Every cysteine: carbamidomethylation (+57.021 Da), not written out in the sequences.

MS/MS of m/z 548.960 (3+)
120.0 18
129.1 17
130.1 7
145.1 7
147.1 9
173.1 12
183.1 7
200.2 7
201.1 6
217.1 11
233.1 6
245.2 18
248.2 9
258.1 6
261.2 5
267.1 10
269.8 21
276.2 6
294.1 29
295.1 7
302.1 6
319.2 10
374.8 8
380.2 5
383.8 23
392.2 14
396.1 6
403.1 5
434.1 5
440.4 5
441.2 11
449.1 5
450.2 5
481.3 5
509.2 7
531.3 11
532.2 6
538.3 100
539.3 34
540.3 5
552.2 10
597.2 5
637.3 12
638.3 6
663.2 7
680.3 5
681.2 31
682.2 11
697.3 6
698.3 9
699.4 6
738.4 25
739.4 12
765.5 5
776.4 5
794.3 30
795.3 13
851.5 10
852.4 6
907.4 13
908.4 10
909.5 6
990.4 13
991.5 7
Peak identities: 538.3 y4; 539.3 y4 isotope; 681.2 b6; 794.3 b7; 294.1 y2; 738.4 y6; 269.8 y4++; 120.0 F immonium; 129.1 y1-H2O; 795.3 b7 isotope; 990.4 b9-H2O; 907.4 b8; 739.4 y6 isotope; 637.3 y5; 173.1 b2; 441.2 y3; 682.2 b6 isotope; 552.2 b5; 851.5 y7; 319.2 y5++; 147.1 y1; 991.5 b9-H2O isotope; 663.2 b6-H2O; 145.1 a2; 258.1 a3; 852.4 y7 isotope; 276.2 y2-H2O; 638.3 y5 isotope; 765.5 y13++; 776.4 b7-H2O; 680.3 y11++
Candidate: N[+0.9840]GIEHEILTVPFFK (confidence 99%)
Elemental formula: C78H117N17O22; Backbone bonds with an ion: 12 of 13; Neutral mass: 1643.858 Da

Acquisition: The sample derives from Plasmodium berghei anka. Conditions of this sample: strain: ANKA. Fragment tolerance: 0.5 m/z.